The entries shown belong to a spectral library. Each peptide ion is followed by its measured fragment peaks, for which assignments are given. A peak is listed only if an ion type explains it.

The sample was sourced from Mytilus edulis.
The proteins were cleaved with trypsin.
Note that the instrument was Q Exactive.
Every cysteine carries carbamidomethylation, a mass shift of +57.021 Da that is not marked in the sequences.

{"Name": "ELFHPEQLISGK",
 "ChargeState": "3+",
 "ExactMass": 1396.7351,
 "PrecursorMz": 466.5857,
 "mass_to_charge": [101.071, 101.107, 102.055, 110.071, 120.080, 129.102, 130.086, 145.060, 147.112, 173.128, 186.123, 187.107, 199.107, 199.180, 201.123, 204.134, 215.138, 225.123, 227.102, 227.174, 235.119, 242.148, 257.139, 273.155, 285.134, 291.165, 337.149, 355.160, 386.238, 398.216, 404.249, 427.733, 436.245, 468.242, 492.219, 496.263, 504.773, 509.249, 517.333, 581.324, 606.301, 628.364, 645.393, 735.344, 774.435, 854.456, 863.402, 871.485, 976.485],
 "y": [135, 18, 113, 757, 612, 437, 256, 30, 356, 16, 116, 36, 91, 132, 106, 432, 224, 60, 108, 49, 124, 33, 209, 58, 532, 999, 16, 233, 31, 33, 415, 35, 38, 146, 51, 50, 44, 467, 213, 75, 48, 131, 66, 370, 29, 143, 366, 295, 80],
 "annotation": ["immonium Q", "immonium K", "a1+", "immonium H", "immonium F", "y1-H2O+", "y1-NH3+", "internal-SG", "y1+", "internal-IS-CO", "y2-H2O+", "y2-NH3+", "internal-PE-CO", "internal-LI-CO", "internal-IS", "y2+", "a2+", "b2-H2O+", "internal-PE", "internal-LI", "internal-HP", "internal-QL", "internal-FH-CO", "y3-H2O+", "internal-FH", "y3+", "internal-PEQ-H2O", "internal-PEQ", "y4-H2O+", "internal-LFH", "y4+", "y8-NH3++", "y8++", "internal-PEQL", "internal-HPEQ", "y9-NH3++", "y9++", "b4-H2O+", "y5+", "internal-PEQLI", "b5-H2O+", "y6-NH3+", "y6+", "b6-H2O+", "y7+", "y8-NH3+", "b7-H2O+", "y8+", "b8-H2O+"]}
Assignment confidence: 99%